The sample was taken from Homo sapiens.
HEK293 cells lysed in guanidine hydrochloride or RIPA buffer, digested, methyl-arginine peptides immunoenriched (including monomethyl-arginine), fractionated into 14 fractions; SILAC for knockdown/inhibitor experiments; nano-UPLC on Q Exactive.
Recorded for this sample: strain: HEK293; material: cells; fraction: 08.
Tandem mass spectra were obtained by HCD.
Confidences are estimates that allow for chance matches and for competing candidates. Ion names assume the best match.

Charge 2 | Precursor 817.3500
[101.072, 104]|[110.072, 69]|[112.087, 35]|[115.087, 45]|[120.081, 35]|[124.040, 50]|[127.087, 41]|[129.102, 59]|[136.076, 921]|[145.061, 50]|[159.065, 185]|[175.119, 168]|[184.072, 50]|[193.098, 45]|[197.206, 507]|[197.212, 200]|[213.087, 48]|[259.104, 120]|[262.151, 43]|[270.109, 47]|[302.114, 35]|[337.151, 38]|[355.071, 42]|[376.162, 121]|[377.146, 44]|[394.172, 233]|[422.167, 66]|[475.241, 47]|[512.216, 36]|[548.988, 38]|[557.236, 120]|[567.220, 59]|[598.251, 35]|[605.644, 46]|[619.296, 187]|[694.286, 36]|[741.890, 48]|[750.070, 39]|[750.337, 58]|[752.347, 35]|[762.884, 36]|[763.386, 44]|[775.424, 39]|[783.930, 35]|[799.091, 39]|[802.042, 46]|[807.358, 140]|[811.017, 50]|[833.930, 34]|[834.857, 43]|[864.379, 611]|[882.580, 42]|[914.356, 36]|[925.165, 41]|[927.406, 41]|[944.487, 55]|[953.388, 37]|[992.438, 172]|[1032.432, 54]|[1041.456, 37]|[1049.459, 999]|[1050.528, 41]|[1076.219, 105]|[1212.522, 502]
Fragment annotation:
y1 175.119
y4 475.241
y6 619.296
y7 750.337
y8 807.358
y9 864.379
y10 992.438
y11 1049.459
y12 1212.522
b2 145.061
b4 259.104
b5 422.167
y11-NH3 1032.432
y12-NH3++ 598.251
b3-H2O 184.072
b6-H2O 567.220
a5 394.172
int YYGQ 512.216
immonium Q 101.072
immonium R-NH3 112.087
immonium Y 136.076
Top hit: GSGGYYGQGGMSGGGWR
Conf.: secure
Modifications: none | Molecular formula: C69H96N22O23S | Calculated mass: 1632.6739 Da | Precursor error: +7.0 ppm | Explained intensity: 62% | Backbone bonds with an ion: 11 of 16 | Neutral mass: 1632.685 Da